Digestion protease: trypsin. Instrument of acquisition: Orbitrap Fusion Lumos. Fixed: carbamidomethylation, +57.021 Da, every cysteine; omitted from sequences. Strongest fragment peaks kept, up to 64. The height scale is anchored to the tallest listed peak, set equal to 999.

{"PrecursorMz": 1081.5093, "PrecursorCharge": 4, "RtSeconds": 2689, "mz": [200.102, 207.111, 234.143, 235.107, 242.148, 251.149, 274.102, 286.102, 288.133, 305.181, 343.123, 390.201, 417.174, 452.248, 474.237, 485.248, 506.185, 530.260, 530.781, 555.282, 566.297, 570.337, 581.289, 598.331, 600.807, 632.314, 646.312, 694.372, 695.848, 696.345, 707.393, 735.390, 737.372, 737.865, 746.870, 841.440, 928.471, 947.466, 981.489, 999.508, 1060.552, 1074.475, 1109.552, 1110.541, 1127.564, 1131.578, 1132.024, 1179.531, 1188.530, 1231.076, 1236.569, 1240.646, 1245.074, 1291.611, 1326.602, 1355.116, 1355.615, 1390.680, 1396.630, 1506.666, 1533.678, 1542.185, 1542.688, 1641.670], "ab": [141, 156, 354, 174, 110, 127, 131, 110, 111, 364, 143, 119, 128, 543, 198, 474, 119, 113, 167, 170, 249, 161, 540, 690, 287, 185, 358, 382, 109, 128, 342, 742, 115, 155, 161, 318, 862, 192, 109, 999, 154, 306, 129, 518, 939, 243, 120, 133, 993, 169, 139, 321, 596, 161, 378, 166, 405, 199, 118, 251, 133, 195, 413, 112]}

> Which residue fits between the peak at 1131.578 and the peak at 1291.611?
The spacing comes out at 160.033. That corresponds to cysteine (C) with carbamidomethylation, residue mass 160.031.

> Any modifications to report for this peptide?
None.

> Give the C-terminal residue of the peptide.
It is lysine (K).

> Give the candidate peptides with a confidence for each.
SFLHLHPDIACVTSMDADHLDIYGTSDAIQASFIEFASK, almost certain, 99%

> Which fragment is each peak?
m/z 999.508: y_9
m/z 1188.530: b_21^2+
m/z 1127.564: y_10
m/z 928.471: y_8
m/z 735.390: b_6
m/z 598.331: b_5
m/z 1245.074: b_22^2+
m/z 452.248: y_4
m/z 581.289: y_5
m/z 1110.541: y_10-NH3
m/z 485.248: b_4
m/z 1542.688: b_28^2+ 13C
m/z 1355.615: b_24^2+ 13C
m/z 694.372: y_6
m/z 1326.602: b_23^2+
m/z 305.181: y_3
m/z 646.312: b_11^2+
m/z 234.143: y_2
m/z 707.393: a_6
m/z 1240.646: y_11
m/z 841.440: y_7
m/z 1074.475: b_19^2+
m/z 1506.666: b_27^2+
m/z 566.297: b_10^2+
m/z 1131.578: b_10
m/z 1390.680: b_12
m/z 474.237: b_8^2+
m/z 1542.185: b_28^2+
m/z 947.466: b_8
m/z 235.107: b_2
m/z 555.282: y_10-H2O^2+
m/z 530.781: b_9^2+
m/z 1355.116: b_24^2+
m/z 1291.611: b_11
m/z 570.337: a_5
m/z 207.111: a_2
m/z 1060.552: b_9
m/z 200.102: QA internal
m/z 1179.531: b_21-H2O^2+
m/z 274.102: SDA internal
m/z 1109.552: y_10-H2O
m/z 696.345: b_12^2+ 13C
m/z 251.149: LH internal
m/z 390.201: FIE internal
m/z 1396.630: b_25-H2O^2+
m/z 242.148: IQ internal
m/z 695.848: b_12^2+
m/z 981.489: y_9-H2O

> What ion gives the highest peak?
At m/z 999.508 the ion is y_9, which denotes the last 9 residues (ASFIEFASK), charge 1+.

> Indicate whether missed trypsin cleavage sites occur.
It has none.

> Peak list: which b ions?
b2, b4, b5, b6, b8, b9, b10, b11, b12, b19, b21, b22, b23, b24, b27 and b28.